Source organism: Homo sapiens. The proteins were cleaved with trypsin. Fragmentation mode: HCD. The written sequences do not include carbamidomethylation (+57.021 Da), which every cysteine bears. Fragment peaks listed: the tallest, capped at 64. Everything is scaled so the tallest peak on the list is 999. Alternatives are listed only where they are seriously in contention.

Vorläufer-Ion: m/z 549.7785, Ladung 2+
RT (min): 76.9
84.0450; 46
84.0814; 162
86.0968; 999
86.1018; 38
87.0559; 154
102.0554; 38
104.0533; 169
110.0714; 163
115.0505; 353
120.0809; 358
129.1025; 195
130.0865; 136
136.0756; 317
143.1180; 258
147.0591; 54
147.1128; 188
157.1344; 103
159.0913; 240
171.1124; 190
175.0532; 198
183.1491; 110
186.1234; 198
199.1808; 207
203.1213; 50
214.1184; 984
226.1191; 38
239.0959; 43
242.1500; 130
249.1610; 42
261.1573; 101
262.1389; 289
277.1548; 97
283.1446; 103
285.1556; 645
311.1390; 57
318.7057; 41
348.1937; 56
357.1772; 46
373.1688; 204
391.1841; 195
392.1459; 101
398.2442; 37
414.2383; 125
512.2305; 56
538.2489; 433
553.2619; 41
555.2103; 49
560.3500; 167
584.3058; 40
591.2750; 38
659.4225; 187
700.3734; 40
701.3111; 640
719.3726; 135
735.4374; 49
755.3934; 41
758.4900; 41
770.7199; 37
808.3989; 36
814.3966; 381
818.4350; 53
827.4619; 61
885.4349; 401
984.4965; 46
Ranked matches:
* [Carbamyl]-AVALYFEDK, 99%
PTMs: carbamylation on the N-terminus
Chemical formula: C51H75N11O16
Theoretical neutral mass: 1097.5393 Da
Matched intensity: 75%
Cleavages seen: 8 of 8
Taxon: Homo sapiens
Observed mass: 1097.542 Da
Residues the ladder does not order: none
Peak annotations:
imm(E-H2O): 84.0450
imm(K-NH3): 84.0814
imm(L/I): 86.0968
a1: 87.0559
imm(E): 102.0554
b1: 115.0505
imm(F): 120.0809
y1-H2O: 129.1025
y1-NH3: 130.0865
imm(Y): 136.0756
int(VA-CO): 143.1180
y1: 147.1128
int(VA): 171.1124
a2: 186.1234
b2: 214.1184
int(LY-CO): 249.1610
y2: 262.1389
int(LY): 277.1548
int(YF-CO): 283.1446
b3: 285.1556
int(YF): 311.1390
int(ALY): 348.1937
y3-H2O: 373.1688
y3: 391.1841
int(FED): 392.1459
b4: 398.2442
y4: 538.2489
int(LYFE): 553.2619
int(YFED): 555.2103
y5: 701.3111
y6: 814.3966
y7: 885.4349
y8: 984.4965